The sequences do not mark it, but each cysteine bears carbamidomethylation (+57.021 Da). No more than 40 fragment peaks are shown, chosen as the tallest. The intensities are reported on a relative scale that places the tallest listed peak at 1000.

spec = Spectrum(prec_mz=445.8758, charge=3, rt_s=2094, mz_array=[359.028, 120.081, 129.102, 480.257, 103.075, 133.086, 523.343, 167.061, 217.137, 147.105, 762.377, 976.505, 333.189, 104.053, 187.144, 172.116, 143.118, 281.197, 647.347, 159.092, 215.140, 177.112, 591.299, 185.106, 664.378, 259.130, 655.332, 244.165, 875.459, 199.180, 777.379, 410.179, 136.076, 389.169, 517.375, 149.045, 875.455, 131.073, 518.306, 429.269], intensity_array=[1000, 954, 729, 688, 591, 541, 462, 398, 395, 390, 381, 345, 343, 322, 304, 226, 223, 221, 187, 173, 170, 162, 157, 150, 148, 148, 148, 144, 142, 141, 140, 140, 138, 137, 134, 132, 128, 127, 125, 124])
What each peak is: y3 +ASR = 333.19, y4 +F = 480.26, b4 = 410.18, immonium M = 104.05, immonium F = 120.08
Likeliest peptide: GHNTIDSMFASR
Certainty: 0.90
Alternative assignments: n/a
Matched intensity: 21%; Backbone bonds with an ion: 3 of 11; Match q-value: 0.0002; Precursor neutral mass: 1334.606 Da
Another precursor seems to contribute: MLLTLDEKNTR/3 at m/z 445.24, with y4 = 518.31, y5 = 647.35, y6 = 762.38, y7 = 875.46, y8 = 976.51

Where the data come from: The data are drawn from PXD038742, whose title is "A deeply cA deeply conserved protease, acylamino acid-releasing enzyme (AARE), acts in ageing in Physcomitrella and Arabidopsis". Experimental condition: organism: Physcomitrella patens. Enzyme used for proteolysis: trypsin. Data acquired on Q Exactive.